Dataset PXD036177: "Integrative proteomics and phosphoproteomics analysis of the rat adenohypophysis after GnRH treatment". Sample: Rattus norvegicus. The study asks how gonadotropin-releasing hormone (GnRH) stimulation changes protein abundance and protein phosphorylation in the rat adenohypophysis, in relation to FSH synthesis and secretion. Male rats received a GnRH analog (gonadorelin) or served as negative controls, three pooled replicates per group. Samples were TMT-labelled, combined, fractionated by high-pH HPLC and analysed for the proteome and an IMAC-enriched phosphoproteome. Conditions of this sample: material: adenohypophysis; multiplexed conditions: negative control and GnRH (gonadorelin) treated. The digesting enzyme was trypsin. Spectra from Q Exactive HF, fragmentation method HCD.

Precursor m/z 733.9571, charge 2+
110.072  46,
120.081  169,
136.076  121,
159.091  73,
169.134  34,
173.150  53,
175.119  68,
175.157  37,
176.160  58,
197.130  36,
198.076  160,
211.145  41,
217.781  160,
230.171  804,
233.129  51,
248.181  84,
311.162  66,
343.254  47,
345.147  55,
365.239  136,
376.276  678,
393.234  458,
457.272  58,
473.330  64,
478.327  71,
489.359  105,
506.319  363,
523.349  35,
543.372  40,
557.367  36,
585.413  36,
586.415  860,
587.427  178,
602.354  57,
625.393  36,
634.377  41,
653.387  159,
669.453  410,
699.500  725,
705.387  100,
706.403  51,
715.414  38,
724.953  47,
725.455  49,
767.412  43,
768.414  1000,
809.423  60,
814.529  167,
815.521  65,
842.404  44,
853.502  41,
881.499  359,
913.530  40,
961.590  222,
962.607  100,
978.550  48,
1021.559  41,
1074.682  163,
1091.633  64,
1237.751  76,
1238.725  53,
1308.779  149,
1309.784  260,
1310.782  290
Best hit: [+229.1629]-YLFDLPLK[+229.1629]
Confidence in the match: 0.99
Error: +3.1 ppm | Explained intensity: 67% | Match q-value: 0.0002 | Measured neutral mass: 1465.900 Da | Order not fixed by the main ion series: none
Fragment matches:
  120.081 imm(F)
  136.076 imm(Y)
  211.145 int LP
  230.171 cleaved tag
  365.239 a_1
  376.276 y_1
  393.234 b_1
  478.327 a_2
  489.359 y_2
  506.319 b_2
  586.415 y_3
  625.393 a_3
  653.387 b_3
  699.500 y_4
  724.953 parent-H2O++
  725.455 parent-H2O++ isotope
  768.414 b_4
  814.529 y_5
  853.502 a_5
  881.499 b_5
  961.590 y_6
  978.550 b_6
  1074.682 y_7
  1091.633 b_7